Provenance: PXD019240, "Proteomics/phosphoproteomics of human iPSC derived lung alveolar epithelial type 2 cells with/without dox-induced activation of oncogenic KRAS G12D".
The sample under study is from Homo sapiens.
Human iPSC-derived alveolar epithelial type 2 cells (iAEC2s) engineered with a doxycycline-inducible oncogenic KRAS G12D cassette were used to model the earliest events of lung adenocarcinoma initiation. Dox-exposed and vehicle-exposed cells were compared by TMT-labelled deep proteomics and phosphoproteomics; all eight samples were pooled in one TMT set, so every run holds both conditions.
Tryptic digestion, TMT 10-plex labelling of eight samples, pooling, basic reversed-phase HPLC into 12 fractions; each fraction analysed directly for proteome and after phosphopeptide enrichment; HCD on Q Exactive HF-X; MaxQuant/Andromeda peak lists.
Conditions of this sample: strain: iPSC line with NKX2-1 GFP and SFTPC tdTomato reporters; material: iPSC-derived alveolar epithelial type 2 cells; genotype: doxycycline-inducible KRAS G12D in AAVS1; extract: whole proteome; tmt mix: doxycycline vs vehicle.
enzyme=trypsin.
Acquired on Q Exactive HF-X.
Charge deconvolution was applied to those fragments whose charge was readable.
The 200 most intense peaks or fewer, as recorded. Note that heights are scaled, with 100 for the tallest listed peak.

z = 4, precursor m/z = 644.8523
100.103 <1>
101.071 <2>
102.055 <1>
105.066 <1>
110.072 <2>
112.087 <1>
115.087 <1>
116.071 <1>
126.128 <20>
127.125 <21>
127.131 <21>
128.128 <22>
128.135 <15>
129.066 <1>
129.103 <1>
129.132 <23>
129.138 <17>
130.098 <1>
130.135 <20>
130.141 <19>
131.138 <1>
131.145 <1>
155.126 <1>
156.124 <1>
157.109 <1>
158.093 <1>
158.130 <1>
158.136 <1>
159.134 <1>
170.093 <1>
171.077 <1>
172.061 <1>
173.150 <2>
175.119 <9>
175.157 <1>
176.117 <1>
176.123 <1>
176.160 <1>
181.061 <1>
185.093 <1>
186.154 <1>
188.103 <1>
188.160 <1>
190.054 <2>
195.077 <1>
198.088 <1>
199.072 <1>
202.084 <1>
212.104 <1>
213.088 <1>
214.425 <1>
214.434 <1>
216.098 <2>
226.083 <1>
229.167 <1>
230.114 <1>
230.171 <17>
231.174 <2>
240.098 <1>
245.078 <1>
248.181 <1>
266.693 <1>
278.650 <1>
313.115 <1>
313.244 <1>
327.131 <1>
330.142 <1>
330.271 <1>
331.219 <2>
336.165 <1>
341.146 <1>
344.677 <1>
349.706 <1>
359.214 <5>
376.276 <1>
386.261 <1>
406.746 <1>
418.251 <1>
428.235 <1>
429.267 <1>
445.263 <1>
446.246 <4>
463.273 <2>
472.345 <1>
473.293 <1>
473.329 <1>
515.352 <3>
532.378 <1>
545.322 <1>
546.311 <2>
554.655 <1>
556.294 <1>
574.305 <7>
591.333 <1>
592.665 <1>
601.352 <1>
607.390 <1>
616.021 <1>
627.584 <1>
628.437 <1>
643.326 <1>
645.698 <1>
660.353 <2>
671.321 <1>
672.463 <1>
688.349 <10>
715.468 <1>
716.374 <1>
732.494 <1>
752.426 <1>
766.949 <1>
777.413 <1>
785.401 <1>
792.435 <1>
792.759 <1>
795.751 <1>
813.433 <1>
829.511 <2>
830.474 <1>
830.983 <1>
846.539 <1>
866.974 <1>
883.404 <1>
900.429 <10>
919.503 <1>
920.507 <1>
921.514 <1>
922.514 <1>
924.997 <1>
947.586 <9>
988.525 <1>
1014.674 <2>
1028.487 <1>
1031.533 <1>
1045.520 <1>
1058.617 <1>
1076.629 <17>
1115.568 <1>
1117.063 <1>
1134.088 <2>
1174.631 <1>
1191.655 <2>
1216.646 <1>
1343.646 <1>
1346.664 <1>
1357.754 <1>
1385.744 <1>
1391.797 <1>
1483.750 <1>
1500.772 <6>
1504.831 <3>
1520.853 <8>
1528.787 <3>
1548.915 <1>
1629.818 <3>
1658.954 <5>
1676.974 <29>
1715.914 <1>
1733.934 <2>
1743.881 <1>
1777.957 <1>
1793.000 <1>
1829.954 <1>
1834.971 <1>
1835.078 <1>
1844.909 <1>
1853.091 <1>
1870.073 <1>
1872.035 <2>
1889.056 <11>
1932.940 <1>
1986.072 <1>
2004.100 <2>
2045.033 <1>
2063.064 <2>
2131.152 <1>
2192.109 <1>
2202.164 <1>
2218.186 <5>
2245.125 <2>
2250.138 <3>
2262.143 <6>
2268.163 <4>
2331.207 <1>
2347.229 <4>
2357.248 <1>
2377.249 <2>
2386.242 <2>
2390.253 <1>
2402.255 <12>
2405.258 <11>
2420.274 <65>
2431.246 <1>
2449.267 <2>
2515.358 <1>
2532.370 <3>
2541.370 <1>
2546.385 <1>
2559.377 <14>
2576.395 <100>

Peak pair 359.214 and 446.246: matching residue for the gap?
The gap amounts to 87.032; the matching residue is serine (S) at residue mass 87.032.

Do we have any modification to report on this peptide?
Reportable modification: yes; a TMT 6/10/11-plex tag on the N-terminus, a TMT 6/10/11-plex tag on K8 and a TMT 6/10/11-plex tag on K15.

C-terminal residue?
Arginine (R).

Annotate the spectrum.
101.07 → imm(Q)
102.06 → imm(E)
112.09 → imm(R-NH3)
126.13 → reporter
127.13 → reporter
127.13 → reporter
128.13 → reporter
128.14 → reporter
129.13 → reporter
129.14 → reporter
130.14 → reporter
130.14 → reporter
131.14 → reporter
131.15 → reporter
157.11 → y1-H2O
158.09 → y1-NH3
175.12 → y1
176.12 → y1 M+1
230.17 → intact tag
231.17 → intact tag M+1
266.69 → y2^2
327.13 → int(NPD)
330.14 → int(SQN)
331.22 → a1
341.15 → int(PDQ)
359.21 → b1
418.25 → a2
428.24 → b2-H2O
446.25 → b2
515.35 → y2-NH3
532.38 → y2
546.31 → a3
556.29 → b3-H2O
574.31 → b3
601.35 → int(DQK[TMT6plex])
628.44 → y3-NH3
660.35 → a4
671.32 → b4-NH3
688.35 → b4
715.47 → y4-NH3
716.37 → int(DQK[TMT6plex]D)
732.49 → y4
785.40 → b5
813.43 → int(PDQK[TMT6plex]D)
829.51 → y5-NH3
830.47 → y10-NH3^2
830.98 → y10-NH3^2 M+1
846.54 → y5
883.40 → b6-NH3
900.43 → b6
947.59 → y6
1028.49 → b7
1058.62 → y7-H2O
1076.63 → y7
1174.63 → y8-NH3
1191.66 → y8
1357.75 → a8
1385.74 → b8
1483.75 → b9-NH3
1500.77 → b9
1548.92 → y9
1629.82 → b10
1658.95 → y10-H2O
1676.97 → y10
1844.91 → b12
1872.04 → y12-NH3
1889.06 → y12
1986.07 → y13-NH3
2045.03 → b14
2131.15 → y14
2218.19 → y15
2576.40 → precursor

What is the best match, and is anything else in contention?
[TMT6plex]-ESQNPDQK[TMT6plex]DETNSIK[TMT6plex]R 0.99